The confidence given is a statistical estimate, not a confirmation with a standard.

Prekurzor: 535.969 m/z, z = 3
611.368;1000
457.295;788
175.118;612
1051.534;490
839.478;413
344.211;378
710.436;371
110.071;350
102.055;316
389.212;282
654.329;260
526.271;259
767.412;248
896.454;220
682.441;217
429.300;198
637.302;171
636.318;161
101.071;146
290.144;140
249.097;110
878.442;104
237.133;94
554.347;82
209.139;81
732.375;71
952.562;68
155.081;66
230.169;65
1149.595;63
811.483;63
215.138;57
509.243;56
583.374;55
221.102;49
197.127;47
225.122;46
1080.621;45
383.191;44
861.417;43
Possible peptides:
1) (tmt)-NLPGVELQHVDR	99%
Modified residues: a TMT 6/10/11-plex tag on the N-terminus
Elemental formula: C67[13C]4H117N20[15N]O21
Backbone bonds with an ion: 11 of 11
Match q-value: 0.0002
Source protein: Large ribosomal subunit protein uL4 C-terminal domain-containing protein (NEMVEDRAFT_v1g237610, A7SZ61)
Residues: 221-232
Protein's organism: Nematostella vectensis
Observed mass: 1604.885 Da
Residues the ladder does not order: none
Peak labels:
imm Q 101.071
imm E 102.055
imm H 110.071
PG internal 155.081
y1 175.118
HV-CO internal 209.139
tag ion 230.169
HV internal 237.133
y2 290.144
b1 344.211
PGVE internal 383.191
y3 389.212
a2 429.300
b2 457.295
y4-NH3 509.243
y4 526.271
b3 554.347
a4 583.374
b4 611.368
y5-H2O 636.318
y5-NH3 637.302
y5 654.329
a5 682.441
b5 710.436
y6 767.412
a6 811.483
b6 839.478
y7-H2O 878.442
y7 896.454
b7 952.562
b8 1080.621
y10 1149.595

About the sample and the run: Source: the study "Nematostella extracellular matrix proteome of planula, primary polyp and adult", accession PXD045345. Source species: Nematostella vectensis. Sample conditions: material: decellularized mesoglea (extracellular matrix). For digestion, trypsin was used. Measured on Q Exactive.